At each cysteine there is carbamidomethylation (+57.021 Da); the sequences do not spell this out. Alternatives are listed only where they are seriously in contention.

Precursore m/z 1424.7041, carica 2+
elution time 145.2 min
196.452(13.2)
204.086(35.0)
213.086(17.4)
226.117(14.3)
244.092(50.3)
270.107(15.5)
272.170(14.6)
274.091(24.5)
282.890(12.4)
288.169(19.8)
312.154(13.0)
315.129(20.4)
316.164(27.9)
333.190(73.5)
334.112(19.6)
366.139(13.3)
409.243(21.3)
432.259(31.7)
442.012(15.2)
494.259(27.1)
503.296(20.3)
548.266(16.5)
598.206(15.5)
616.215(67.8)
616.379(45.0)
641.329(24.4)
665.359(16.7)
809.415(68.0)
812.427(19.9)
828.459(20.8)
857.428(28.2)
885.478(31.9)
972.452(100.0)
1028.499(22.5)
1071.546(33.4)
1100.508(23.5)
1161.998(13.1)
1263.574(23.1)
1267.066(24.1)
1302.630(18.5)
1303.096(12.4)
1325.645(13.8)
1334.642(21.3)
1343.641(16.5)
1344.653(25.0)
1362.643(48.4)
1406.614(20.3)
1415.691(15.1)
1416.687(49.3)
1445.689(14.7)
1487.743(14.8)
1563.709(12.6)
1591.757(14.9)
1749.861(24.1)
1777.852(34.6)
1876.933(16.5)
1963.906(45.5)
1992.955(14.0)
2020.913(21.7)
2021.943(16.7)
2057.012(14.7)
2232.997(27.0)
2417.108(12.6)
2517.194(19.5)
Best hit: RAEMANAIDQYVSNTIGEGPDLAVWK (near certain)
PTMs: none
Elemental formula: C124H194N34O41S
Error: +2.6 ppm
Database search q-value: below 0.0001
Protein: Bifunctional purine biosynthesis protein ATIC (ATIC, A0A671X2J0)
Residues: 492-517
Species: Sparus aurata
Observed mass: 2847.394 Da
Stretches of unproven order: R1-I8, S13-N14, T15-I16, G17-E18, P20-D21, W25-K26
Fragment assignments:
- internal PD, 213.086
- internal DQ, 244.092
- internal GPD, 270.107
- y2-NH3, 316.164
- y2, 333.190
- y3, 432.259
- y4, 503.296
- y5, 616.379
- y7, 828.459
- b8, 857.428
- y8, 885.478
- b9, 972.452
- y10, 1071.546
- b10, 1100.508
- b11, 1263.574
- a12, 1334.642
- b12, 1362.643
- precursor-H2O 2+, 1415.691
- b14, 1563.709
- a16, 1749.861
- b16, 1777.852
- y17, 1876.933
- b18, 1963.906
- b19, 2020.913
- b21, 2232.997
- b23, 2417.108

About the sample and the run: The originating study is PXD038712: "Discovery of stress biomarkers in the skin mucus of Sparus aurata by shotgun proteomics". Sample origin: Sparus aurata. Proteins were cut into peptides with trypsin. These spectra were measured on Q Exactive.